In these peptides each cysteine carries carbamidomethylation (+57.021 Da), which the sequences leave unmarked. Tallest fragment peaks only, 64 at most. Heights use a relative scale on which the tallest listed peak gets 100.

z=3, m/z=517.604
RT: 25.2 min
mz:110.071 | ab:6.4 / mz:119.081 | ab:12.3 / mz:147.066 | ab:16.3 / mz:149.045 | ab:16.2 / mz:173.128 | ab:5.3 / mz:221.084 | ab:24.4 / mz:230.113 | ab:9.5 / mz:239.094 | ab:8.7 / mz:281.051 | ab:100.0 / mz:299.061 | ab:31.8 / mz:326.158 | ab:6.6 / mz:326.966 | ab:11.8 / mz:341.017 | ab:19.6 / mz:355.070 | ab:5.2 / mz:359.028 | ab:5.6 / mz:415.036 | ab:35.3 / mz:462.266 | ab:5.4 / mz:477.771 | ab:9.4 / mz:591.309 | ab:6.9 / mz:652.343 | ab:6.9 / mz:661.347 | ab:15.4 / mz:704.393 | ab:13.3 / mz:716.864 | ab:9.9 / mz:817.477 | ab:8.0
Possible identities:
1) TQFGYHLLEVTSR, very high, 99%
Mods: none | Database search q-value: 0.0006
What each peak is: 462.266 is y4 | 591.309 is y5 | 704.393 is y6 | 817.477 is y7 | 477.771 is y8^2 | 661.347 is y11^2 | 230.113 is b2 | 652.343 is y11-H2O^2 | 716.864 is y12-NH3^2 | 110.071 is immonium H

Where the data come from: The sample: material: biological traces on historical clothing; extract: SDS-PAGE single band, trypsin digest. Peptides were generated by digestion with trypsin. For these measurements the instrument was Orbitrap Astral.